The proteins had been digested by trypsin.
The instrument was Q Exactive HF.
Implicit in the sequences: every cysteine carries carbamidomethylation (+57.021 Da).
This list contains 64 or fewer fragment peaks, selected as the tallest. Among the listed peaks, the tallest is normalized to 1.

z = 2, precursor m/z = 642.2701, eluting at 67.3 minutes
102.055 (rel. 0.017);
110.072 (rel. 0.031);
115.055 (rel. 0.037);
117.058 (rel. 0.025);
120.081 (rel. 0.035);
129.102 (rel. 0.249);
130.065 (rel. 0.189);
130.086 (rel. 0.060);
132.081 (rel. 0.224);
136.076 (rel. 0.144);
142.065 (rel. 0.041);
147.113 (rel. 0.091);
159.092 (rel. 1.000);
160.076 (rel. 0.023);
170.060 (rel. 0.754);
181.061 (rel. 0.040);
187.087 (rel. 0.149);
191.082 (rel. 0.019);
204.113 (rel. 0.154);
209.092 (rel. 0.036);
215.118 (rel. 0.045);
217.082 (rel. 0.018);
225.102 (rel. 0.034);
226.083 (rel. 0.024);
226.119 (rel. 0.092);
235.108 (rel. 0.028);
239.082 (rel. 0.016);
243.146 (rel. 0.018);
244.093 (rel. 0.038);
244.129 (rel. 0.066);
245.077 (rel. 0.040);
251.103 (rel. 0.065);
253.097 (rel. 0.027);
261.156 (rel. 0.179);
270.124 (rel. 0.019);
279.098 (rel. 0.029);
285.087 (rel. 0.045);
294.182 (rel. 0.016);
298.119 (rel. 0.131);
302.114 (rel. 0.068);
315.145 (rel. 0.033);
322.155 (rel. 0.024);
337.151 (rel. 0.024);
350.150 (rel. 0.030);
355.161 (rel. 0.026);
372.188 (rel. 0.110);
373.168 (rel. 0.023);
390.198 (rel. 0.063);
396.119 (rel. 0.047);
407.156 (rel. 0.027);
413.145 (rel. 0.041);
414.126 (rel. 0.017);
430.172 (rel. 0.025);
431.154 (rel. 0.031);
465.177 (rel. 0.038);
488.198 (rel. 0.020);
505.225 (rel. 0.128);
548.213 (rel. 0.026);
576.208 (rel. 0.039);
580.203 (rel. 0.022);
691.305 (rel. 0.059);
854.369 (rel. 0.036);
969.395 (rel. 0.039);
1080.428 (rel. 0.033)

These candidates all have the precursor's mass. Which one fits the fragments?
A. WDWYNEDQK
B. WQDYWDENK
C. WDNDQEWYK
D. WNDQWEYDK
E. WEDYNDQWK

The answer is B.

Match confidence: near certain
Ions assigned:
| m/z | ion |
|---|---|
| 159.09 | imm(W) |
| 129.10 | y1-H2O |
| 261.16 | y2 |
| 136.08 | imm(Y) |
| 298.12 | b2-NH3 |
| 505.23 | y4 |
| 372.19 | y3-H2O |
| 147.11 | y1 |
| 302.11 | int WD |
| 244.13 | y2-NH3 |
| 251.10 | int DY-CO |
| 390.20 | y3 |
| 130.09 | y1-NH3 |
| 691.31 | y5 |
| 413.15 | b3-NH3 |
| 245.08 | int DE |
| 576.21 | b4-NH3 |
| 969.40 | y7 |
| 465.18 | int DYW |
| 244.09 | int QD |
| 854.37 | y6 |
| 315.15 | b2 |
| 1080.43 | y8-NH3 |
| 431.15 | int WDE |
| 350.15 | int YW |
| 279.10 | int DY |
| 407.16 | int QDY |
| 430.17 | b3 |
| 322.16 | int YW-CO |
| 337.15 | y5-H2O^2 |
| 373.17 | y3-NH3 |
| 580.20 | int DYWD |
| 488.20 | y4-NH3 |
| 243.15 | y2-H2O |
| 217.08 | int DE-CO |
| 102.06 | imm(E) |